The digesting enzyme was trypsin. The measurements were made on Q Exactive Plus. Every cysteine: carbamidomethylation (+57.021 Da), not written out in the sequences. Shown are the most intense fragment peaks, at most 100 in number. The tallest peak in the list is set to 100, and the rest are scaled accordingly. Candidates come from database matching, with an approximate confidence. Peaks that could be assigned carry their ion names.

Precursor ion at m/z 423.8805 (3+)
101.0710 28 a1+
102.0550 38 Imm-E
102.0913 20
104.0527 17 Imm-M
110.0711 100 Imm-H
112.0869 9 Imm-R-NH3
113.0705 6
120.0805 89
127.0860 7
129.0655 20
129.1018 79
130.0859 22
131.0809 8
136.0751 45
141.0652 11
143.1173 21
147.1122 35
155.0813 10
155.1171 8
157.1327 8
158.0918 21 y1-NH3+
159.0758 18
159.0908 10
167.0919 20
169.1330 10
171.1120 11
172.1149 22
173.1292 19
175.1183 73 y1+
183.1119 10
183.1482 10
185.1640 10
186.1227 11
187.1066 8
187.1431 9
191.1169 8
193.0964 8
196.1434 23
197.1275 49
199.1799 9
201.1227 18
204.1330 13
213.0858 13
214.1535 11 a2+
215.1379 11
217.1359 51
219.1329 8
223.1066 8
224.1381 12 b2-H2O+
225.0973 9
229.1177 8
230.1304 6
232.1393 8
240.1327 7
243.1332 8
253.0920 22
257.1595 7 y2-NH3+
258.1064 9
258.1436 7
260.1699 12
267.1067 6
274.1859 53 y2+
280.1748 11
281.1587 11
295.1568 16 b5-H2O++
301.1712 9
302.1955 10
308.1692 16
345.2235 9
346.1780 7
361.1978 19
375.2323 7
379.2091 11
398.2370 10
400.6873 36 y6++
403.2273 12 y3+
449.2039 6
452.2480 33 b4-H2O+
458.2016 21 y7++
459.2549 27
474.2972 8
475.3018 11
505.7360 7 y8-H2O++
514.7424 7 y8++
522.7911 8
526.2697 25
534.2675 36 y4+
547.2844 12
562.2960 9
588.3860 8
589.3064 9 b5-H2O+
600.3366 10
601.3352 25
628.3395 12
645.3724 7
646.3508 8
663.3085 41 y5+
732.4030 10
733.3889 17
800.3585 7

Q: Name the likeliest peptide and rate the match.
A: QLLDHEMEVR
ID confidence: 0.99

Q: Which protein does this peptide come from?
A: ATP-dependent clp protease ATP-binding subunit (clpC, A0A6B9XNB8), residues 451 to 460.

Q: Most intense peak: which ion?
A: The m/z 110.0711 peak is Imm-H, meaning the immonium ion of histidine.